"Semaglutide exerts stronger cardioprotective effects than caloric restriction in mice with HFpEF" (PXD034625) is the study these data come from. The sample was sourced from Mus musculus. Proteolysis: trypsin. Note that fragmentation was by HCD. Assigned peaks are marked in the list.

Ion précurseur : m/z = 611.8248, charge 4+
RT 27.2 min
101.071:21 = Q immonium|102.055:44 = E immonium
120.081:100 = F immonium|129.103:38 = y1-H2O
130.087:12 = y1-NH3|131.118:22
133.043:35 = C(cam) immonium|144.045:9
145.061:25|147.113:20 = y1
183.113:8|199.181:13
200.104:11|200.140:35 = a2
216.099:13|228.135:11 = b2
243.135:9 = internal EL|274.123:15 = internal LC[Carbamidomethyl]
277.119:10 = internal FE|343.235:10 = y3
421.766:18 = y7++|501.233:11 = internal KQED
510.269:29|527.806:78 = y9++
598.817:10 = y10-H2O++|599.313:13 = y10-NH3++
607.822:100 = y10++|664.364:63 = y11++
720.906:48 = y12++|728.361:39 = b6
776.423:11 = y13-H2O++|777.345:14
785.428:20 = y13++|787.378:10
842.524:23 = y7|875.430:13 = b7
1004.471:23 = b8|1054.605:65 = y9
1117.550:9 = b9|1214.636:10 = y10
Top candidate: NLKQEDFELLC[Carbamidomethyl]PDGTRK[Carbamidomethyl]PVK, very low
Neutral mass: 2443.270 Da